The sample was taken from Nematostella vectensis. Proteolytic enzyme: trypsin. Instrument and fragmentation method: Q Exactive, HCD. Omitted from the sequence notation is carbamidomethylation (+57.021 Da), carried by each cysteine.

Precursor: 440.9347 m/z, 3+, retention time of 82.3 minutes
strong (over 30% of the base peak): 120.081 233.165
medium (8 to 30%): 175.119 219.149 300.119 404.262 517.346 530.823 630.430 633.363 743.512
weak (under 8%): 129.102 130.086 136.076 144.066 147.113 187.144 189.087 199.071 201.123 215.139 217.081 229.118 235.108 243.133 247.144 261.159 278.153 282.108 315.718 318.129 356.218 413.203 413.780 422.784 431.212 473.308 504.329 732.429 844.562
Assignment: FIDTTLLITKR
Chance of being right: 99%
PTMs: none | From protein: Mitochondrial import inner membrane translocase subunit (NEMVEDRAFT_v1g154974, A7RVQ3) | Position in protein: 62-72 | Measured neutral mass: 1319.782 Da
Assigned peaks: y1 175.119, y3 404.262, y4 517.346, y5 630.430, y5++ 315.718, y6 743.512, y7 844.562, y7++ 422.784, y8++ 473.308, y9++ 530.823, b2 261.159, y7-H2O++ 413.780, a2 233.165, TL-CO internal 187.144, DT-CO internal 189.087, DT-H2O internal 199.071, ID-CO internal 201.123, TL internal 215.139, DT internal 217.081, ID internal 229.118, DTT-H2O internal 300.119, DTT internal 318.129, IDTT internal 431.212, Imm-F 120.081